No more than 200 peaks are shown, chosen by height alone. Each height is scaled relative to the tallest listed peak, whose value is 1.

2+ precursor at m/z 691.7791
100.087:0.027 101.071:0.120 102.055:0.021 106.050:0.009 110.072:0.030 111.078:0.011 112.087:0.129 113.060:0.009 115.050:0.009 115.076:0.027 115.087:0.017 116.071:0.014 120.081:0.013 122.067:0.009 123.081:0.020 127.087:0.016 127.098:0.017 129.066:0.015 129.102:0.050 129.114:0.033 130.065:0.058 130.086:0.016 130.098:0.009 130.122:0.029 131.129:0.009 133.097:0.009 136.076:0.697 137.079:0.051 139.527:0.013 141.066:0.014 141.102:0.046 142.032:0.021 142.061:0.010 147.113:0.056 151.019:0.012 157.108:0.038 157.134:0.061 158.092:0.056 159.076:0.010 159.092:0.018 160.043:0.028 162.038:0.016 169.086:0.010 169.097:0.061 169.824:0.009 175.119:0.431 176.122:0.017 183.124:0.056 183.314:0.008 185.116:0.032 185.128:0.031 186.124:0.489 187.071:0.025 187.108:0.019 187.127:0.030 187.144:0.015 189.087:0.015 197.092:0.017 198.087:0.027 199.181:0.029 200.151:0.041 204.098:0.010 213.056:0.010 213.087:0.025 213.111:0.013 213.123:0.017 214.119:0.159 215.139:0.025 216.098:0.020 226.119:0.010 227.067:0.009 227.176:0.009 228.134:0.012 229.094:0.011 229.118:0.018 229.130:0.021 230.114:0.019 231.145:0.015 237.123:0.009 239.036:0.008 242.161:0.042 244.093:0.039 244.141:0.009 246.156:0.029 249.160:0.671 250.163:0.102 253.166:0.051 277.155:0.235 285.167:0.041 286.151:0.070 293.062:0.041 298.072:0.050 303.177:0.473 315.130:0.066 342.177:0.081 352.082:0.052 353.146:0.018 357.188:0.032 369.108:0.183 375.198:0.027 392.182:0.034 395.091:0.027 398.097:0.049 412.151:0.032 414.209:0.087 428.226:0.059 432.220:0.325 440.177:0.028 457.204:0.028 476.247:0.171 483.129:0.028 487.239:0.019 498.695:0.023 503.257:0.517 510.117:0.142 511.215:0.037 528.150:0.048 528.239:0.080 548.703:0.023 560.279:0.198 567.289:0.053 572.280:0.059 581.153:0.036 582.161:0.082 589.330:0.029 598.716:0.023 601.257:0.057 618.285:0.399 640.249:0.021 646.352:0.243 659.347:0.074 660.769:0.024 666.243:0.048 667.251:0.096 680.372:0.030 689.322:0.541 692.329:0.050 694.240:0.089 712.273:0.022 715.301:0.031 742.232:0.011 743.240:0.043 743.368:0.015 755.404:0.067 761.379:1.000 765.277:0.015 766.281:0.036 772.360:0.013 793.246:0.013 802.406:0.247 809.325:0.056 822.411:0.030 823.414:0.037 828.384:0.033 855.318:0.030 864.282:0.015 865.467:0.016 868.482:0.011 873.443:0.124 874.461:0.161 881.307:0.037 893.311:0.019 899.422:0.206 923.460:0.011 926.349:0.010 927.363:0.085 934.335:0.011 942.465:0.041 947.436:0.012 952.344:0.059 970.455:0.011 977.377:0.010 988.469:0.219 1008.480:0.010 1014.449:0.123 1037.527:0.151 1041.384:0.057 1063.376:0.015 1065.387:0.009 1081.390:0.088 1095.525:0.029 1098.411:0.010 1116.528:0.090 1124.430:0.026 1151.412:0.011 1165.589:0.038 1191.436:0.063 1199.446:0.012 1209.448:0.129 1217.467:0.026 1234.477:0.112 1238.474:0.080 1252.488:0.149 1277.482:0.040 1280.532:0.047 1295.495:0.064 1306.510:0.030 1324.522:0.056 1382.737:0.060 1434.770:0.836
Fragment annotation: 101.07 -> Q immonium, 102.06 -> E immonium, 112.09 -> R-NH3 immonium, 129.11 -> R immonium, 157.11 -> y1-H2O, 158.09 -> y1-NH3, 175.12 -> y1, 176.12 -> y1 M+1, 186.12 -> a2, 187.13 -> a2 M+1, 197.09 -> b2-NH3, 214.12 -> b2, 285.17 -> y2-H2O, 286.15 -> y2-NH3, 303.18 -> y2, 342.18 -> b3, 414.21 -> y3-H2O, 432.22 -> y3, 503.26 -> y4, 510.12 -> b4, 581.15 -> b5, 601.26 -> y5-NH3, 618.29 -> y5, 666.24 -> a6, 689.32 -> y6, 694.24 -> b6, 765.28 -> b7, 802.41 -> y7, 873.44 -> y8, 1041.38 -> y9
Proposed sequence: NVQDAIADAEQR, carrying an iron(III) ion in place of three protons (+52.911 Da) at an undetermined site
Probability correct: 0.90
From protein: Keratin, type II cytoskeletal 2 epidermal (KRT2, P35908); Measured neutral mass: 1381.544 Da

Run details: The sample was obtained from Nicotiana benthamiana. Conditions of this sample: material: leaf; extract: streptavidin-enriched biotinylated proteins; treatment: biotin labelling; method: Q Exactive HF, top7; pooled peak list. The proteins were cleaved with trypsin. Multiply charged fragments may be listed at their singly charged m/z, since the data were charge-deconvoluted.